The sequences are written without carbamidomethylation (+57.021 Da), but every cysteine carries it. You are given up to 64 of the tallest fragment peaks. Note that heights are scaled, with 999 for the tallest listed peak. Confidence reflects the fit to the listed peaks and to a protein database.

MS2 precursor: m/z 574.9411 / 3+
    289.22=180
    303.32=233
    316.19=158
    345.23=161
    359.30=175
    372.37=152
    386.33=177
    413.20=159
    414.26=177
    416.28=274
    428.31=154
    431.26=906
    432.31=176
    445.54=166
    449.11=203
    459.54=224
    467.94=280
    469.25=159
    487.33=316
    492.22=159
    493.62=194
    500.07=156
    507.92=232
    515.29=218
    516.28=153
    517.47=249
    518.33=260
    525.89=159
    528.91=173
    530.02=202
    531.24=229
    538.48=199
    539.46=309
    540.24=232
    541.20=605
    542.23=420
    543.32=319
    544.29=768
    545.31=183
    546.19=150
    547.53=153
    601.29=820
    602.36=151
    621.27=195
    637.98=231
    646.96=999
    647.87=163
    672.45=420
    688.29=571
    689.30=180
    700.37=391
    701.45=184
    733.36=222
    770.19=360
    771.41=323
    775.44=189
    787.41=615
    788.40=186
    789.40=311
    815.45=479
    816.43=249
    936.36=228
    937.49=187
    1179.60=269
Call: PGGM(+15.99)TVETFDQLQQR, 0.98
PTMs: oxidation on M4 | Elemental formula: C72H115N21O26S | Monoisotopic mass: 1721.8043 Da | Precursor error: -1.6 ppm | Intensity explained: 42% | Backbone bonds with an ion: 8 of 14 | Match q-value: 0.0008 | Taxon: Arabidopsis thaliana | Order taken from the database: P1-M4, T5-E7, Q14-R15
Matched peaks: 303.32 is y2, 359.30 is b4, 386.33 is b8-H2O(2+), 414.26 is y3-NH3, 431.26 is y3, 432.31 is y3 iso1, 467.94 is y7(2+), 517.47 is b10-H2O(2+), 518.33 is y8(2+), 544.29 is y4, 545.31 is y4 iso1, 637.98 is b12-H2O(2+), 646.96 is b12(2+), 672.45 is y5, 688.29 is b7, 689.30 is b7 iso1, 787.41 is y6, 788.40 is y6 iso1, 789.40 is b8, 936.36 is b9, 1179.60 is b11

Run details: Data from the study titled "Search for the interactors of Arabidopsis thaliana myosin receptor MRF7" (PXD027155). The sample material stems from Arabidopsis thaliana. Sample conditions: strain: Col-0; material: whole seedlings; genotype: overexpression of GFP-MRF7; treatment: GFP-Trap pull-down; time: 2 weeks; medium: half-strength MS agar; extract: GFP-Trap co-immunoprecipitate, in-gel trypsin digest. The proteins had been digested by trypsin. Measured on LTQ Orbitrap Velos (CID). The fragment scans are low resolution (about ±0.5 m/z).